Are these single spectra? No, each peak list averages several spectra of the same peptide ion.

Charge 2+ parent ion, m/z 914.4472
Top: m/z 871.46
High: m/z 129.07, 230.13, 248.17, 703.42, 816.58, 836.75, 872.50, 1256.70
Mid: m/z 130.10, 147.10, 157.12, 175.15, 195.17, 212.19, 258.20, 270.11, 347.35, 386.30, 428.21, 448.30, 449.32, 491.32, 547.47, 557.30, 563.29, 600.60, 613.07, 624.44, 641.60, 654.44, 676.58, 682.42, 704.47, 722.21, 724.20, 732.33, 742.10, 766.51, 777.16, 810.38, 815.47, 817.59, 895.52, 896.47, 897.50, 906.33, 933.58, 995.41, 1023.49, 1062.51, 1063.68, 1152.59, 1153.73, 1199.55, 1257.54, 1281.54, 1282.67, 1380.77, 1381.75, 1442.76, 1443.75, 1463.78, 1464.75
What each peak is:
147.10: y1
248.17: y2
347.35: y3
448.30: y4
547.47: y5
676.58: y6
933.58: y8
1062.51: y9
1199.55: y10
1256.70: y11
1442.76: y12
722.21: y12++
836.75: y14++
157.12: b2
258.20: b3
386.30: b4
766.51: b7
895.52: b8
1023.49: b9
1152.59: b10
1281.54: b11
1380.77: b12
777.16: y13-H2O++
1463.78: b13-H2O
995.41: a9
129.07: a2 or y1-H2O
230.13: a3 or y2-H2O
906.33: prec-NH3++
449.32: y4 isotope
1063.68: y9 isotope
1257.54: y11 isotope
1282.67: b11 isotope
1381.75: b12 isotope
1443.75: y12 isotope
Proposed peptide: GVTQWGHEQEEVTVTK - 99%
Mods: none
Elemental formula: C79H122N22O28
Monoisotopic mass: 1826.8799 Da

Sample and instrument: In terms of species, the sample is from Zea mays. Fragmentation used: HCD. Fragments were measured at unit resolution, so match them within 0.5 m/z.